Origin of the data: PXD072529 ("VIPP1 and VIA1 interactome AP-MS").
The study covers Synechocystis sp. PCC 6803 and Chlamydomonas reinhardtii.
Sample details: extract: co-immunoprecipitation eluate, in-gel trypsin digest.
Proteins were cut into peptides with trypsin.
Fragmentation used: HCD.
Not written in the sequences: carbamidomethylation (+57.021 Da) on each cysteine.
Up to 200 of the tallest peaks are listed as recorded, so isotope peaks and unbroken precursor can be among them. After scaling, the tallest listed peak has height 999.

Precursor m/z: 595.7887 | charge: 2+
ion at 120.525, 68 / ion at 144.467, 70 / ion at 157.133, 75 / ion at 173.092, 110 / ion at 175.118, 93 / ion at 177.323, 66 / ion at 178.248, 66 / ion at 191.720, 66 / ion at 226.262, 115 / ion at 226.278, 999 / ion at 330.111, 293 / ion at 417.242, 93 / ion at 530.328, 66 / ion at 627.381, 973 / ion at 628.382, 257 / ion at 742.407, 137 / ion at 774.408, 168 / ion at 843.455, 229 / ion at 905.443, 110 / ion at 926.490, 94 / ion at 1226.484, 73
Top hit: EAM(ox)TDPLLER
Assignment confidence: confident, 99%
Could also be: none
Modified residues: oxidation on M3
Chemical formula: C49H83N13O19S
Cleavages seen: 6 of 9
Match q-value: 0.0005
Residues the ladder does not order: E1-M3, L8-E9
Annotation:
175.118,y1
417.242,y3
530.328,y4
627.381,y5
742.407,y6
843.455,y7
926.490,y8-CH4SO
330.111,b3-H2O
173.092,a2
628.382,y5 13C